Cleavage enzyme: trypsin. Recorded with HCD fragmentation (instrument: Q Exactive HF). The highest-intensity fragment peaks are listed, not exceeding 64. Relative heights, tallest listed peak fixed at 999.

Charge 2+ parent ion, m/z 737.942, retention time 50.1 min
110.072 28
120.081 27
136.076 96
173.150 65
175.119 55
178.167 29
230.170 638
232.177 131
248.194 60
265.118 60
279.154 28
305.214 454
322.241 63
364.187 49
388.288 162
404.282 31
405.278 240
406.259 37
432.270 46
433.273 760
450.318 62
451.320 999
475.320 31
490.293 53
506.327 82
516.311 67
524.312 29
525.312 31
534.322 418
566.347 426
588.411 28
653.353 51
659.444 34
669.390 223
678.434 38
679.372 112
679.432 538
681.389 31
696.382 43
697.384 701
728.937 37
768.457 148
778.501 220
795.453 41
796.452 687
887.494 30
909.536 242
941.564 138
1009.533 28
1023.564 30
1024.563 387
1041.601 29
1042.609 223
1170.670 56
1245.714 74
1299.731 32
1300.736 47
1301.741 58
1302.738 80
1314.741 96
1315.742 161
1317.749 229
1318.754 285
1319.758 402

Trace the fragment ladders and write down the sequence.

Precursor m/z = 737.942, charge = 2+, neutral mass = 1473.869 Da.

We read the y series from the C-terminus, starting from water plus a proton (19.018):
y1 451.320: +432.302 = K(+304.21)
y2 566.347: +115.027 = D
y3 679.432: +113.085 = L/I
y4 778.501: +99.069 = V
y5 941.564: +163.063 = Y
y6 1042.609: +101.045 = T
Last y ion to whole peptide (MH+): 432.27 = Q with the terminal +304.21

From a start of one proton (1.007), the b ions read from the N-terminal end:
b1 433.273: +432.266 = Q with the terminal +304.21
b2 534.322: +101.049 = T
b3 697.384: +163.062 = Y
b4 796.452: +99.068 = V
b5 909.536: +113.084 = L/I
b6 1024.563: +115.027 = D
Step from the final b ion to the whole peptide (MH+ - H2O): 432.30 = K(+304.21)

The spectrum matches (+304.21)-QTYVLDK(+304.21), whose calculated mass is 1473.869 Da. The ladders do not distinguish L from I.

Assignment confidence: 0.99
Ion assignments: [(136.076, "immonium Y"), (265.118, "int. TY"), (305.214, "cleaved tag"), (364.187, "int. TYV"), (405.278, "a1"), (433.273, "b1"), (451.320, "y1"), (506.327, "a2"), (516.311, "b2-H2O"), (534.322, "b2"), (566.347, "y2"), (669.390, "a3"), (679.372, "b3-H2O"), (679.432, "y3"), (697.384, "b3"), (728.937, "prec-H2O^2"), (768.457, "a4"), (778.501, "y4"), (796.452, "b4"), (909.536, "b5"), (941.564, "y5"), (1024.563, "b6"), (1042.609, "y6")]